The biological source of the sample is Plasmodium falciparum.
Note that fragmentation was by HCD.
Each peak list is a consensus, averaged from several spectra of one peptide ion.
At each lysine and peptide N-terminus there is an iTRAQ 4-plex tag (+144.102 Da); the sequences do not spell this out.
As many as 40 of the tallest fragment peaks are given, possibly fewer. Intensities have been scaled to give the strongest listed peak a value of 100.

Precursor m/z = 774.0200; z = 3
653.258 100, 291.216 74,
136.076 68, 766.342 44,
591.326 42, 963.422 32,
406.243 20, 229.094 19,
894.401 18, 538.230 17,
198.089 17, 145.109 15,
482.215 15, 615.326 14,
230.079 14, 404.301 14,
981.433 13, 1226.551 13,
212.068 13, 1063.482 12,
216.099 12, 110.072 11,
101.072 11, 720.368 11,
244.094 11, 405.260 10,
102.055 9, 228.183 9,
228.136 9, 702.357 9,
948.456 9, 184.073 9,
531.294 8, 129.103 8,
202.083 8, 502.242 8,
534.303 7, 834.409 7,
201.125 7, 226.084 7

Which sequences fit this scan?
  YDDDIQSIYDNNEGQDK (high)

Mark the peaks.
b4 at 653.26, y1 at 291.22, imm. Y at 136.08, b5 at 766.34, y4 at 591.33, b7-H2O at 963.42, y2 at 406.24, NN internal at 229.09, b6 at 894.40, b3 at 538.23, QS-H2O internal at 198.09, intact tag at 145.11, DN internal at 230.08, b7 at 981.43, y9 at 1226.55, y8 at 1063.48, QS internal at 216.10, imm. Q at 101.07, y5 at 720.37, NE internal at 244.09, imm. E at 102.06, y5-H2O at 702.36, y7 at 948.46, DN-CO internal at 202.08, y3 at 534.30, y6 at 834.41, SI internal at 201.13, NE-H2O internal at 226.08

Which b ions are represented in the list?
b3, b4, b5, b6 and b7.

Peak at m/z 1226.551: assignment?
The peak at m/z 1226.551 is the ion y9, which here means the last 9 residues (YDNNEGQDK), charge 1+.

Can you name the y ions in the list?
y1, y2, y3, y4, y5, y6, y7, y8 and y9.